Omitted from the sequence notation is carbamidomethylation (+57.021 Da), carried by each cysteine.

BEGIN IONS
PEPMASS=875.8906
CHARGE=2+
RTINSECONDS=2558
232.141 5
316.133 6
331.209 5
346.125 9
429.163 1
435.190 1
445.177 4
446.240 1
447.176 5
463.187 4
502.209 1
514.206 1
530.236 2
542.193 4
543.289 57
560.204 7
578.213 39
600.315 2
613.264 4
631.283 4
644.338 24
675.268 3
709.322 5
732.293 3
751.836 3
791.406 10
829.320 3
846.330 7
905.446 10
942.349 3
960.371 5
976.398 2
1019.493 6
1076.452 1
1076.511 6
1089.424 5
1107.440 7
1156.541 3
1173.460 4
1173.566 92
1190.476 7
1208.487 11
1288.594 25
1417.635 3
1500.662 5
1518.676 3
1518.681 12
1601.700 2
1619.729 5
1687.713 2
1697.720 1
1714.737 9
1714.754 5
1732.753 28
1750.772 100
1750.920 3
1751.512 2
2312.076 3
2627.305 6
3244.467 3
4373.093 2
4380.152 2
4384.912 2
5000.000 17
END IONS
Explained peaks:
p: 1750.772
y11: 1173.566
y5: 543.289
b5: 578.213
y12: 1288.594
y6: 644.338
y14: 1518.681
b11: 1208.487
y7: 791.406
y8: 905.446
int TED: 346.125
b8: 846.330
b5-18: 560.204
b11-18: 1190.476
b10: 1107.440
b3-18: 316.133
y10: 1076.511
y9: 1019.493
int TTED: 447.176
b9: 960.371
y14-18: 1500.662
b10-18: 1089.424
y2: 232.141
y15: 1619.729
y13^2+: 709.322
y3: 331.209
int PGNNFT: 631.283
b4: 463.187
b4-18: 445.177
y13: 1417.635
y11-17: 1156.541
b6: 675.268
b7: 732.293
int PGNNF: 530.236
a4: 435.190
y4: 446.240
Top candidate: MTTEDPGNNFTPDVGR, secure, 99%
Chemical formula: C72H111N21O28S; Bond coverage: 14 of 15; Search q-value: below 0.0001; Measured neutral mass: 1749.767 Da; Residues the ladder does not order: G15-R16

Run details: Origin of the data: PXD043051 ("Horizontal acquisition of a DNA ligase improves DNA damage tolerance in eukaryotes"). Species: Adineta vaga. Proteolysis: trypsin. Data were collected on timsTOF Pro.